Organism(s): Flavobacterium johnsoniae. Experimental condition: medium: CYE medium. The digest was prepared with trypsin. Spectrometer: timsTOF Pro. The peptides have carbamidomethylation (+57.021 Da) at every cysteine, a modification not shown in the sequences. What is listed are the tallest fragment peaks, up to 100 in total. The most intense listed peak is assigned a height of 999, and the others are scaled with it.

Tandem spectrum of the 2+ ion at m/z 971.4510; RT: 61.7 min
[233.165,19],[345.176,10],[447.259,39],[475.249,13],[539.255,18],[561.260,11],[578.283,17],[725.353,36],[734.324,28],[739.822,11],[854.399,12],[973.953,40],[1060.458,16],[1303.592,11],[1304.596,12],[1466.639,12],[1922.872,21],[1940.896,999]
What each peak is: 578.283 (y5); 725.353 (y6); 1060.458 (y9); 1303.592 (y11); 1466.639 (y12); 475.249 (b4); 739.822 (b12²⁺); 345.176 (y3-NH3); 561.260 (y5-NH3); 233.165 (a2); 447.259 (a4); 1940.896 (precursor); 1304.596 (y11 iso1)
Proposed sequence: LFDVYKDGYDFDTQSK at M+1 - good
Modified residues: none
Calculated mass: 1939.8840 Da
Share of listed intensity explained: 91%
Cleavages seen: 6 of 15
Observed mass: 1940.887 Da (M+1 peak)
Order not shown by the fragments: L1-V4, K6-D7, G8-D10, T13-K16